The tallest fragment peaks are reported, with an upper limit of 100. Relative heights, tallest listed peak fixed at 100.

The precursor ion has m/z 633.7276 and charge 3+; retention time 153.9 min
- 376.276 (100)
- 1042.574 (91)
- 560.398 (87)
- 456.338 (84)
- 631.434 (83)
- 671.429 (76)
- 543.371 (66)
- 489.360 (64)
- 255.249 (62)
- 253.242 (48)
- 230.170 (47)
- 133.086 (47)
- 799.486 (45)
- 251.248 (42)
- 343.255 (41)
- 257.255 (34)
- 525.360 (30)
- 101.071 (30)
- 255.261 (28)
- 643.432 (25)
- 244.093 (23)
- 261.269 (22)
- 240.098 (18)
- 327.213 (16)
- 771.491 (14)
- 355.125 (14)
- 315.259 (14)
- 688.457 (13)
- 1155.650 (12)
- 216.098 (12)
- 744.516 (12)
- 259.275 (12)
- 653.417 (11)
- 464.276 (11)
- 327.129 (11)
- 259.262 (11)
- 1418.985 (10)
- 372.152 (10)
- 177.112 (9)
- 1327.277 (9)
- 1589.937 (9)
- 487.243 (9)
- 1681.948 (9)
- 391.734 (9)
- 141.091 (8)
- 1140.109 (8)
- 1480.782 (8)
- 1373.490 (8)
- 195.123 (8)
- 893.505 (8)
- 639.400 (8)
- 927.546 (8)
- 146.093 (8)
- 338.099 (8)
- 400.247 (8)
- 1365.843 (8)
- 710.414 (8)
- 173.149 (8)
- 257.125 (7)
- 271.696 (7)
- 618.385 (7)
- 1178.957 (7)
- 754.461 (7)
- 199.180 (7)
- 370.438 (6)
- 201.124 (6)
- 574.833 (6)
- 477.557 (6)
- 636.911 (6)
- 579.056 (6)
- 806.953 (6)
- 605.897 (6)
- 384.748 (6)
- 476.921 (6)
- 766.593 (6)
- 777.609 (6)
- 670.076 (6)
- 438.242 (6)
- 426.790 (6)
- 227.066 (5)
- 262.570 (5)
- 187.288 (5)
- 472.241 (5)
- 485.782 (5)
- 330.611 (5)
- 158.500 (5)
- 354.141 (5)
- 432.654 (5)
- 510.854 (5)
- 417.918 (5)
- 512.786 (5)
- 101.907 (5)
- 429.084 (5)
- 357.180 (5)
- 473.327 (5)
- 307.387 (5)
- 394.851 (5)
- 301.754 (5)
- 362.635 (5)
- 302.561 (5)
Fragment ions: 376.28 y(1) +K(tmt); 489.36 y(2) +I; 560.40 y(3) +A; 631.43 y(4) +A; 744.52 y(5) +L; 343.26 b(1) +(tmt)-I; 456.34 b(2) +L; 543.37 b(3) +S; 671.43 b(4) +Q; 799.49 b(5) +Q; 927.55 b(6) +Q; 1042.57 b(7) +D; 1155.65 b(8) +L; 525.36 b(3)-H2O; 653.42 b(4)-H2O; 315.26 a(1); 643.43 a(4); 771.49 a(5); 201.12 internal LS; 216.10 internal SQ; 244.09 internal QD; 257.13 internal QQ; 357.18 internal QDL; 372.15 internal QQD; 101.07 imm. Q; 230.17 intact tag
Best match: (tmt)-ILSQQQDLLAAIK(tmt)
Estimated confidence: 99%
Alternatives: none
PTMs: a TMT 6/10/11-plex tag on the N-terminus and a TMT 6/10/11-plex tag on K13
Explained intensity: 57%
Cleavages seen: 12 of 12
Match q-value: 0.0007
Termini: one end was not made by the enzyme
Residues whose order the peaks leave open: none

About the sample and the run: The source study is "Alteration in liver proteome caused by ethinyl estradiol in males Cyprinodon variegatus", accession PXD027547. The material is from Cyprinodon variegatus. Conditions of this sample: run type: fraction series; material: liver; sex: male; TMT mix: 5 ethinyl estradiol 100 ng/L pools and 5 solvent control (DMSO) pools; time: 7 days exposure. Cleaved with trypsin. Spectrometer: LTQ Orbitrap Elite.